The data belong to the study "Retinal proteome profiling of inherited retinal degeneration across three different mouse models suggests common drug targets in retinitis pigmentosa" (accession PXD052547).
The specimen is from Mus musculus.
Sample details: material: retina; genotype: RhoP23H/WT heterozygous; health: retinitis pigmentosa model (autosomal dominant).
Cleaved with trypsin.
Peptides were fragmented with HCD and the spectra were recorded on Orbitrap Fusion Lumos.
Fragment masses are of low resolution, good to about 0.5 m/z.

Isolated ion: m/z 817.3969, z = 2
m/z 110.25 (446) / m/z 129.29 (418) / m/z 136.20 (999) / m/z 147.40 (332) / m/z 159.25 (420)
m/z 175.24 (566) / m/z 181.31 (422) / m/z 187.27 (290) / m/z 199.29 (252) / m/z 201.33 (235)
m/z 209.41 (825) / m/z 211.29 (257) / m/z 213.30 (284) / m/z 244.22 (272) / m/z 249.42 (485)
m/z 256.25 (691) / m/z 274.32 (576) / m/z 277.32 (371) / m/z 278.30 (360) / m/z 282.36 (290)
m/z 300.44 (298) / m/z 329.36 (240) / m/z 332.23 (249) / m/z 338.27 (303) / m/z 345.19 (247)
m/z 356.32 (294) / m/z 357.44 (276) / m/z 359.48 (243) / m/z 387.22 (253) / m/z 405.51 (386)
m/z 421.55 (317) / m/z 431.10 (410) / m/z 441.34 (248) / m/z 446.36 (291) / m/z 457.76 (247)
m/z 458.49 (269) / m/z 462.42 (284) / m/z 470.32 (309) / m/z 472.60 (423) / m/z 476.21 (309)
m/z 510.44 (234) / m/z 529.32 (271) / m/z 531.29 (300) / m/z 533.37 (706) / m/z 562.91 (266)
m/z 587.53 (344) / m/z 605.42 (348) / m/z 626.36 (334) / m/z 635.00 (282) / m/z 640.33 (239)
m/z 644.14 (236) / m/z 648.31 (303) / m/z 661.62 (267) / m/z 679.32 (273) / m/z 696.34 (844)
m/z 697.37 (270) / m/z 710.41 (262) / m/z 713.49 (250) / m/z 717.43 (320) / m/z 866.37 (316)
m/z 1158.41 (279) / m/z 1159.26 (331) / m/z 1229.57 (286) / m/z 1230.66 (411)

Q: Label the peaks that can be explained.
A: 533.37 is y5, 605.42 is b6, 387.22 is b4-H2O, 175.24 is y1 or b2, 256.25 is b3-H2O or y2-H2O, 274.32 is y2 or b3, 405.51 is y3 or y7++, 458.49 is y4-H2O or b5-H2O, 1229.57 is b12 or y11, 136.20 is immonium Y

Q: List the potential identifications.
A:
- SSVMAEYGLYGAMVR (confidence 90%)

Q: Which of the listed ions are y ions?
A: y5.

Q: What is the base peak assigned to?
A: m/z 136.20 is immonium Y: the immonium ion of tyrosine.

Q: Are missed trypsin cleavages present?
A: The peptide contains none.

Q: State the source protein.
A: Visual system homeobox 1 (Vsx1, Q91V10), residues 236 to 250; it is shared, with other genes numbering 1.